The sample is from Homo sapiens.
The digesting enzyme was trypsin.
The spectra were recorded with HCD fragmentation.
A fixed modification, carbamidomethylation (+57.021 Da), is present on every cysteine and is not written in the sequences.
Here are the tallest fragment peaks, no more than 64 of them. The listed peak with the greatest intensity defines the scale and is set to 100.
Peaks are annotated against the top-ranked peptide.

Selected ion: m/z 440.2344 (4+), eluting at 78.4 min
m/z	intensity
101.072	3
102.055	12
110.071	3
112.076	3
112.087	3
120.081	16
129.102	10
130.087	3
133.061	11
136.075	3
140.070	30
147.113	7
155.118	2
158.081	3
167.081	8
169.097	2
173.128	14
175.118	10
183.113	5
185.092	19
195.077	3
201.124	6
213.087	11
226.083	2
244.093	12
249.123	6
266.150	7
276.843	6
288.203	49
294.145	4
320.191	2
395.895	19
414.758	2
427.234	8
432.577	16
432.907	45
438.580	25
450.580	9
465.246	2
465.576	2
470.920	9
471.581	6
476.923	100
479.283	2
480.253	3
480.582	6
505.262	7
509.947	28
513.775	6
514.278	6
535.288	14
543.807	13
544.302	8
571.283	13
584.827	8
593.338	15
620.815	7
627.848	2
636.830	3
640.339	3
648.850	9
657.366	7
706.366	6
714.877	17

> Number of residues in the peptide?
Peptide length = 14 residues.

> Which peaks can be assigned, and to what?
ion	m/z
y1 +R	175.118
y2 +L	288.203
y6^2	414.758
y6^3	276.843
y7^2 +E	479.283
y8^2 +E	543.807
y9^2 +V	593.338
y9^3	395.895
y10^2 +Q	657.366
y10^3	438.580
y11^2 +D	714.877
y11^3	476.923
y12^3 +V	509.947
y8-NH3^2	535.288
y9-NH3^2	584.827
y10-NH3^2	648.850
y11-NH3^2	706.366
b2-H2O	213.087
a1	102.055
int TV-CO	173.128
int TV-H2O	183.113
int TV	201.124
int DQ	244.093
imm(Q)	101.072
imm(R-NH3)	112.087

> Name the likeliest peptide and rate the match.
ETVDQVEELRRDLR (confidence 0.99)

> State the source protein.
Cytoplasmic dynein 1 heavy chain 1 (DYNC1H1, Q14204), residues 3210 to 3223.